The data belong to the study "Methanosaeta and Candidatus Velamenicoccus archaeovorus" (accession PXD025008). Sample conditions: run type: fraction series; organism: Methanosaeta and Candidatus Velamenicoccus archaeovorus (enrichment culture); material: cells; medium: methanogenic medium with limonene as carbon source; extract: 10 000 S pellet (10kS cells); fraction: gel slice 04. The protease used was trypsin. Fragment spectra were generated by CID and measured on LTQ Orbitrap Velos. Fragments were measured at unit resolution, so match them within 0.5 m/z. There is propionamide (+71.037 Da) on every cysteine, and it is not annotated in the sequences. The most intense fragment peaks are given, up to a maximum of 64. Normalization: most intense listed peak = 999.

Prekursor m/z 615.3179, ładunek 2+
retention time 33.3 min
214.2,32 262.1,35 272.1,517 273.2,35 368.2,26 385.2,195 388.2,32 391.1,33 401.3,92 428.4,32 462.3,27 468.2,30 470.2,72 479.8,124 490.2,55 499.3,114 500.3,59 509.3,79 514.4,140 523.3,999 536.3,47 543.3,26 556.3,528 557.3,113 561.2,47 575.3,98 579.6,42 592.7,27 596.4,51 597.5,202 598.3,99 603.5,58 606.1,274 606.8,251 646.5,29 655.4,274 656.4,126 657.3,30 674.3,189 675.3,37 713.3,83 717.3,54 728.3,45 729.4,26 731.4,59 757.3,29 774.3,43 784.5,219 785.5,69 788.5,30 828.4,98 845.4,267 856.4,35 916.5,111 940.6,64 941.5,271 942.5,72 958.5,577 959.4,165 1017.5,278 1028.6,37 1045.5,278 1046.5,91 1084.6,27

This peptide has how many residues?
Peptide length = 11 residues.

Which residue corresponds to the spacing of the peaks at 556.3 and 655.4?
Gap of 99.1 observed, consistent with residue mass 99.1 for valine (V).

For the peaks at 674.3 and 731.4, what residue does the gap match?
The spacing comes out at 57.1. That corresponds to glycine (G), residue mass 57.0.

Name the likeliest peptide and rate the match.
1) AISCEVGNLPR: high, 99%

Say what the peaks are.
523.3 y9 2+
958.5 y8
556.3 y5
272.1 b3 or y2
1045.5 y9
655.4 y6
941.5 b9-NH3 or y8-NH3
845.4 b8
784.5 y7
385.2 y3
674.3 b6
959.4 y8 isotope
514.4 y9-H2O 2+
656.4 y6 isotope
479.8 y8 2+
499.3 y4
557.3 y5 isotope
828.4 b8-NH3
575.3 b5
1046.5 y9 isotope
713.3 b7-H2O
785.5 y7 isotope
731.4 b7
675.3 b6 isotope
368.2 y3-NH3

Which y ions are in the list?
y3, y4, y5, y6, y7, y8 and y9.